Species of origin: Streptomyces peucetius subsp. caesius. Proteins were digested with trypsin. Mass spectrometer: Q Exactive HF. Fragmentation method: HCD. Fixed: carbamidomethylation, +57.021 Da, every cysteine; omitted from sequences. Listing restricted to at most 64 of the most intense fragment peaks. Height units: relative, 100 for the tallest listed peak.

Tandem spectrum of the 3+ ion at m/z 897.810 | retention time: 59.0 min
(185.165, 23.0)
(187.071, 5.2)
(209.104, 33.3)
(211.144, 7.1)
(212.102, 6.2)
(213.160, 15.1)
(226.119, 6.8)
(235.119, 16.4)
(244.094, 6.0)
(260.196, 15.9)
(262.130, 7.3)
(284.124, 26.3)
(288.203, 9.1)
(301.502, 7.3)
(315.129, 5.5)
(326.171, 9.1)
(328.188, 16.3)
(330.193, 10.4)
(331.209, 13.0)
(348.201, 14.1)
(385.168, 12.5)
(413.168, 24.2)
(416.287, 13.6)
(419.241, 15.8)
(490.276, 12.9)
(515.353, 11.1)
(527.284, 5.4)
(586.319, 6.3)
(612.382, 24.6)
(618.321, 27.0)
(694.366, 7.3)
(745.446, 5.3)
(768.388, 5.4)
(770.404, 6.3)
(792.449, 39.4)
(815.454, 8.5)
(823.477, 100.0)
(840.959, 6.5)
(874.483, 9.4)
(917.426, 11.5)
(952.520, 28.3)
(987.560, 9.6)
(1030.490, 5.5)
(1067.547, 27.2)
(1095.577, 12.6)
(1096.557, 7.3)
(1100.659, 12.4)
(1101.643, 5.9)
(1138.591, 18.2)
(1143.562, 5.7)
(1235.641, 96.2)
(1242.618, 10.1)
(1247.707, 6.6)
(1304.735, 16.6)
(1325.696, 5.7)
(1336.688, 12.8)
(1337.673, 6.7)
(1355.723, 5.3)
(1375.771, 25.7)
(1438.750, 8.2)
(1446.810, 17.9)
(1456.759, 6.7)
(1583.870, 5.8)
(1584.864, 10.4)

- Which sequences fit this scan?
  VLDAGADKPLDFLTPADEPNPALGVR
Posterior probability: 99%

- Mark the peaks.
  a2 at 185.165, int DA at 187.071, int PN at 212.102, b2 at 213.160, int DAG at 244.094, int PAD at 284.124, int DAGA at 315.129, int PLD at 326.171, b3 at 328.188, y3 at 331.209, int PADE at 413.168, b6 at 527.284, y6 at 612.382, y12++ at 618.321, b8 at 770.404, y8 at 823.477, y9 at 952.520, y10 at 1067.547, b11 at 1095.577, y11 at 1138.591, y12 at 1235.641, b12 at 1242.618, y13 at 1336.688, b13 at 1355.723, b14-H2O at 1438.750, b14 at 1456.759
Probably co-isolated: LPHAAGFLIETEVGVLK (2+), giving b2 at 211.144, y2 at 260.196, b3 at 348.201, y4 at 416.287, b4 at 419.241, b5 at 490.276, y5 at 515.353, b7 at 694.366, y7 at 745.446, y8 at 874.483, y10 at 1100.659, y15 at 1583.870